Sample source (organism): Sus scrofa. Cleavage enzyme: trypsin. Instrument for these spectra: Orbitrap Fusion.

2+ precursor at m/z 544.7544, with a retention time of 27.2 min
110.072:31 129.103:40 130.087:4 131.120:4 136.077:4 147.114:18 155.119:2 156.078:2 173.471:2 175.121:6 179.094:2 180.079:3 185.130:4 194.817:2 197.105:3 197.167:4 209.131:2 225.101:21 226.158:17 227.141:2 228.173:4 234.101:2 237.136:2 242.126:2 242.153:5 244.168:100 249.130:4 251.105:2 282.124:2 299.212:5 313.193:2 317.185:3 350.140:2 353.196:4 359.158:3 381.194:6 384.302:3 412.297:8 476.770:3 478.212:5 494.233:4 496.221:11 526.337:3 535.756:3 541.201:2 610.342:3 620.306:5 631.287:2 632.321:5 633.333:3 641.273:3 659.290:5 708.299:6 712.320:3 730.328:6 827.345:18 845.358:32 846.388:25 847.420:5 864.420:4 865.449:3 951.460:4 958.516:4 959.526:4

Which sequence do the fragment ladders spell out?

The precursor appears at m/z 544.7544 with charge 2+; its neutral mass is 1087.494 Da.

y series | from C-terminus | start H2O + H+ (19.018):
y1 147.114: +128.096 = K
y2 244.168: +97.054 = P
y? 864.420: +620.252 = a gap of unknown composition
y? 951.460: +87.040 = S
From the last y ion to the whole peptide (MH+): 137.04 = H

Here is the b series, read from the N-terminus and starting from a proton (1.007):
b2 225.101: +224.094 = a gap, perhaps H + S
b3 282.124: +57.023 = G
b4 381.194: +99.070 = V
b5 496.221: +115.027 = D
b6 659.290: +163.069 = Y
b7 730.328: +71.038 = A
b8 845.358: +115.030 = D
How far from the last b ion to MH+ minus water? 225.13 = a gap, perhaps K + P

Match: HSGVDYADPK, calculated mass 1087.493 Da.

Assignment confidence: 0.99
Peak identities:
y1 147.114
y2 244.168
y8 864.420
y9 951.460
b2 225.101
b3 282.124
b4 381.194
b5 496.221
b6 659.290
b7 730.328
b8 845.358
y1-H2O 129.103
y1-NH3 130.087
y2-H2O 226.158
y2-NH3 227.141
b5-H2O 478.212
b6-H2O 641.273
b7-H2O 712.320
b8-H2O 827.345
a2 197.105
a4 353.196
p-H2O²⁺ 535.756
internal DYA 350.140
imm H 110.072
imm Y 136.077